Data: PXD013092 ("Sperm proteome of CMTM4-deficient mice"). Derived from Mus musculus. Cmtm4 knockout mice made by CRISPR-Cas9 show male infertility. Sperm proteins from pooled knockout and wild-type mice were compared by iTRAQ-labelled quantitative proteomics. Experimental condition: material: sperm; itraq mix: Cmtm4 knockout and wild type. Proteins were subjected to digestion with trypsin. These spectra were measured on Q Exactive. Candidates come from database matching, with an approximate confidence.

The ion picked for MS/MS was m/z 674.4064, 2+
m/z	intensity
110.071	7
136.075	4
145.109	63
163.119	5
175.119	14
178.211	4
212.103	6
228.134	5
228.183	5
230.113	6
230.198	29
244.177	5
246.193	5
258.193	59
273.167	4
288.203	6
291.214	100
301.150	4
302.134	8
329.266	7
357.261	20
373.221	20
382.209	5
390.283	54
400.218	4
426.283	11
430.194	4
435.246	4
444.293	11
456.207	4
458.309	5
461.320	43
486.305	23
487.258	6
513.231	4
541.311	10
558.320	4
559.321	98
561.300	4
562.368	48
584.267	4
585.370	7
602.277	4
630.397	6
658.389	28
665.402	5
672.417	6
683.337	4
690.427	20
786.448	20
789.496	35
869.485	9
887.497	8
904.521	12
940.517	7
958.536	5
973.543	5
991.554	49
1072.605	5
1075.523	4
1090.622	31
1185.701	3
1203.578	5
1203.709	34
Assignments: y1+ = 291.21, y2+ = 390.28, y3+ = 461.32, y4+ = 562.37, y5+ = 690.43, y6+ = 789.50, y7+ = 904.52, y8+ = 991.55, y9+ = 1090.62, b1+ = 258.19, b2+ = 357.26, b3+ = 444.29, b4+ = 559.32, b5+ = 658.39, b6+ = 786.45, b7+ = 887.50, b8+ = 958.54, y5-H2O+ = 672.42, y8-H2O+ = 973.54, y9-H2O+ = 1072.61, b3-H2O+ = 426.28, b4-H2O+ = 541.31, b7-H2O+ = 869.49, b8-H2O+ = 940.52, a1+ = 230.20, a2+ = 329.27, a5+ = 630.40, p-H2O++ = 665.40, int. QT-H2O = 212.10, int. VQ = 228.13, int. QT = 230.11, int. QTA = 301.15, int. VSD = 302.13, int. VQTA = 400.22, int. SDVQ = 430.19, tag ion = 145.11
Proposed sequence: (+144.10)-LVSDVQTAVK(+144.10) (99%)
PTMs: an iTRAQ 4-plex tag on the N-terminus and an iTRAQ 4-plex tag on K10
Formula: C54[13C]6H106N14[15N]2O18
Precursor error: -2.3 ppm
Bonds covered: 9 of 9
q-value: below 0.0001
Protein: Prosaposin (Psap, Q61207)
Protein positions: 203-212